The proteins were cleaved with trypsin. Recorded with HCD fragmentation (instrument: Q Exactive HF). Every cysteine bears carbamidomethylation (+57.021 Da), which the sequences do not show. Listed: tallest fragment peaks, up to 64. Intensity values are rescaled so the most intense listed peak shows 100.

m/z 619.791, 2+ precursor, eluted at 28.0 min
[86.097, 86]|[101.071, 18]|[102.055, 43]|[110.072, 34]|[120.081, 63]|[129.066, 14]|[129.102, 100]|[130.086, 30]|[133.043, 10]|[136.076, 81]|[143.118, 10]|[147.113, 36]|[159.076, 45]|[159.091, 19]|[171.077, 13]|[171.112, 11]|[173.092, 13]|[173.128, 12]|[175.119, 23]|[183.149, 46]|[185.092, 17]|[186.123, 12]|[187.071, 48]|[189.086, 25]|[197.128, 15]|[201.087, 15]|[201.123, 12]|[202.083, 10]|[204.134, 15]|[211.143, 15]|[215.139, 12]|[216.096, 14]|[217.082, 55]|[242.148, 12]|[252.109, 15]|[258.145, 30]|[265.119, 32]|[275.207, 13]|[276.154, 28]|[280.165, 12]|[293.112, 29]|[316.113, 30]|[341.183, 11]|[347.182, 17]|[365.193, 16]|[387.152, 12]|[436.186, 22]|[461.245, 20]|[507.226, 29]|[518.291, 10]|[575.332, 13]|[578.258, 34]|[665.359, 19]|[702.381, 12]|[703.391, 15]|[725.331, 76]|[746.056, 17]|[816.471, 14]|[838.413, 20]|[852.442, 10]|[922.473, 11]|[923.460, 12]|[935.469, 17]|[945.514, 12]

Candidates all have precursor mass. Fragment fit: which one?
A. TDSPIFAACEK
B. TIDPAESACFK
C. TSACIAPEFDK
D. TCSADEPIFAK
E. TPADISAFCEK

A. How many b and y ions match? 9 for A, 2 for B, 2 for C, 1 for D and 3 for E.

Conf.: firm
Ions assigned: 86.097 immonium L/I; 102.055 immonium E; 120.081 immonium F; 129.102 y1-H2O; 130.086 y1-NH3; 133.043 immonium C(cam); 147.113 y1; 189.086 a2; 217.082 b2; 258.145 y2-H2O; 276.154 y2; 436.186 y3; 507.226 y4; 578.258 y5; 725.331 y6; 838.413 y7; 935.469 y8